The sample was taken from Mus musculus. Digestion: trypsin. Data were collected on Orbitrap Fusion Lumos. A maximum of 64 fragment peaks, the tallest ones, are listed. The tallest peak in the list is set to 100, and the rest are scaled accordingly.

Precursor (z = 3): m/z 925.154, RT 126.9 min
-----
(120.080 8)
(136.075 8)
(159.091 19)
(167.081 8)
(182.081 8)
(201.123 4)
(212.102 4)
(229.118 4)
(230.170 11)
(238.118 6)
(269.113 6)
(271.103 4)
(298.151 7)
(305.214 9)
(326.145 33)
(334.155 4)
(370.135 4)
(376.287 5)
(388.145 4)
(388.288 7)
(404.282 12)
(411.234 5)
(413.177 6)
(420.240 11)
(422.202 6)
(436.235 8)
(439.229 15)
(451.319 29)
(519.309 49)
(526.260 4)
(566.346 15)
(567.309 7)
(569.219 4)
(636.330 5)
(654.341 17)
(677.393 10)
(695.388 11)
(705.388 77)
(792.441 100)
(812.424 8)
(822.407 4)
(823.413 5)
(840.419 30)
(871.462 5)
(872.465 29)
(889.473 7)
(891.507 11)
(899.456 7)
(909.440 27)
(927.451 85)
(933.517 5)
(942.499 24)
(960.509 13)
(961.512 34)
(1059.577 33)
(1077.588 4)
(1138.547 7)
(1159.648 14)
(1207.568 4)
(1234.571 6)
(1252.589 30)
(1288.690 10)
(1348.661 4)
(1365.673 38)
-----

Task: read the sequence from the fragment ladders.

A neutral mass of 2772.440 Da follows from the precursor at m/z 925.154 with charge 3+.

In the y series, reading runs from the C-terminus and begins at water plus a proton (19.018):
y1 451.319: +432.301 = K(+304.21)
y2 566.346: +115.027 = D
y3 695.388: +129.042 = E
y4 792.441: +97.053 = P
y5 891.507: +99.066 = V
y6 1077.588: +186.081 = W
What is left from the last y ion to MH+: 1695.86 = an unresolved gap

b ladder, starting at 1.007 for a proton, read from the N-terminus:
b1 420.240: +419.233 = D with the terminal +304.21
b2 567.309: +147.069 = F
b3 654.341: +87.032 = S
b4 840.419: +186.078 = W
b5 927.451: +87.032 = S
b 1138.547: +211.096 = a gap that could be N + P
b 1252.589: +114.042 = N
b 1365.673: +113.084 = L/I

b 1365.673 plus y 1077.588 differs from the neutral mass plus two protons by 331.19 = an unresolved gap

From these steps alone: (tmtpro)-DFSWS<211.096>NL<331.19>WVPEDK(tmtpro). L is written for L/I.

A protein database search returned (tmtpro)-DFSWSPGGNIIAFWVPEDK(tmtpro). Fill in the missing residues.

211.096 Da is PGG, whose residues add up to 211.096.
331.19 Da is IAF, whose residues add up to 331.190.
Its calculated mass is 2772.441 Da, and the precursor gives 2772.440.

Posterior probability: 0.99
Annotated peaks: {"451.319": "y1", "566.346": "y2", "695.388": "y3", "792.441": "y4", "891.507": "y5", "1077.588": "y6", "420.240": "b1", "567.309": "b2", "654.341": "b3", "840.419": "b4", "927.451": "b5", "1138.547": "b8", "1252.589": "b9", "1365.673": "b10", "1059.577": "y6-H2O", "636.330": "b3-H2O", "822.407": "b4-H2O", "909.440": "b5-H2O", "1234.571": "b9-H2O", "812.424": "a4", "899.456": "a5", "212.102": "int(PGG)", "326.145": "int(PGGN)", "334.155": "int(FW)", "439.229": "int(PGGNI)", "120.080": "F immonium", "159.091": "W immonium", "305.214": "tag ion"}